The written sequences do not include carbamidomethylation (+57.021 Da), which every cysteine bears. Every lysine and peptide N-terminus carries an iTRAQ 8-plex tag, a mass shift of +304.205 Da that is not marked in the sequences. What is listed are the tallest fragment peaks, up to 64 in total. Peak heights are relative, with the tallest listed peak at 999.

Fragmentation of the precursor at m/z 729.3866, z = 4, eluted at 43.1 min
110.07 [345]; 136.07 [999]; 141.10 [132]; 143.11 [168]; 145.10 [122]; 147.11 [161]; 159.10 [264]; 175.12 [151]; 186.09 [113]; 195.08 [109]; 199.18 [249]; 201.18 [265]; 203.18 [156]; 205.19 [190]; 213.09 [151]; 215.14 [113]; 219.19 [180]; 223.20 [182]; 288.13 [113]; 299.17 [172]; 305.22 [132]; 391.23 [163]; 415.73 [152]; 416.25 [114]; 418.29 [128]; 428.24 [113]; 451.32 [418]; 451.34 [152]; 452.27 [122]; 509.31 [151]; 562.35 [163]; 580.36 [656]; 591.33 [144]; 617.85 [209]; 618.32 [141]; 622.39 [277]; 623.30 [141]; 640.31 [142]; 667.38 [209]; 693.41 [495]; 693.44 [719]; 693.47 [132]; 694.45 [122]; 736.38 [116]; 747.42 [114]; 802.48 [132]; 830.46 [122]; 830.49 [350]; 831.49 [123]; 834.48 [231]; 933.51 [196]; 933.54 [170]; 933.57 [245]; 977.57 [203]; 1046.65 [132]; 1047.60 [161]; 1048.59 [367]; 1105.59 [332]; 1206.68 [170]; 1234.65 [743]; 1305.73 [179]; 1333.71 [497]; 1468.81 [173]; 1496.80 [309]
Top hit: FGIAHFAGEVYYQTEGFLEK
ID confidence: very high, 99%
Modified residues: only the fixed ones | Elemental formula: C124[13C]14H200N30[15N]2O37 | Monoisotopic mass: 2913.5163 Da | Share of listed intensity explained: 44% | Backbone bonds with an ion: 11 of 19 | From protein: Myosin VIIB (MYO7B, A0ABI7YG53) | Location: 549-568 | Species: Felis catus
Fragment matches: 136.07 -> immonium Y, 1234.65 -> b9, 693.44 -> y3, 580.36 -> y2, 1333.71 -> b10, 451.32 -> y1, 1048.59 -> b7, 830.49 -> b5, 110.07 -> immonium H, 1496.80 -> b11, 622.39 -> b3, 977.57 -> b6, 1305.73 -> a10, 562.35 -> y2-H2O, 509.31 -> b2

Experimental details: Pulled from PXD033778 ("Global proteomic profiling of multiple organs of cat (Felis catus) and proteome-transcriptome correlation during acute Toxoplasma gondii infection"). Sample species: Felis catus. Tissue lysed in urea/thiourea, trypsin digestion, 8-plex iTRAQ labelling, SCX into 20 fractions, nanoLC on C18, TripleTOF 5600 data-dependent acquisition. Recorded for this sample: time: 7 days post-infection. Protease used: trypsin. The spectra were recorded on TripleTOF 5600.